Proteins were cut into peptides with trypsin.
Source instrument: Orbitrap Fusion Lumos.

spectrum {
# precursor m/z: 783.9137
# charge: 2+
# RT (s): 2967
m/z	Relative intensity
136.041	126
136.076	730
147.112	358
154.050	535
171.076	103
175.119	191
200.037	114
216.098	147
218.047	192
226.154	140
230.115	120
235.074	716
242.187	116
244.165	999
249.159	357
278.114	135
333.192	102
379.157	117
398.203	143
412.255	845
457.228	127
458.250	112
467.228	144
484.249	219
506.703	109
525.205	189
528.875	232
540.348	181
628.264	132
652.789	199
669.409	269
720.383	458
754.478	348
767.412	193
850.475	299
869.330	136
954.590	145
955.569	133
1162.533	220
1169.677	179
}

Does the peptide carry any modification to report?
Yes, the peptide has oxidation on M2.

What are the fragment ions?
Y immonium 136.076
y1 147.112
b2-CH4SO 171.076
internal NT 216.098
y2-H2O 226.154
b2 235.074
internal LK 242.187
y2 244.165
internal YN 278.114
internal YNT 379.157
y4 412.255
y5 540.348
y7 754.478
y9 954.590
y11 1169.677

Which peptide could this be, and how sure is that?
- SM(ox)YNTSITLKPAPK (very strong, 99%)

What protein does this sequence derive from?
3-hydroxyacyl-CoA dehydrogenase NAD binding domain-containing protein (g.22256, A0A1B6EMD7, Cuerna arida), residues 216 to 229.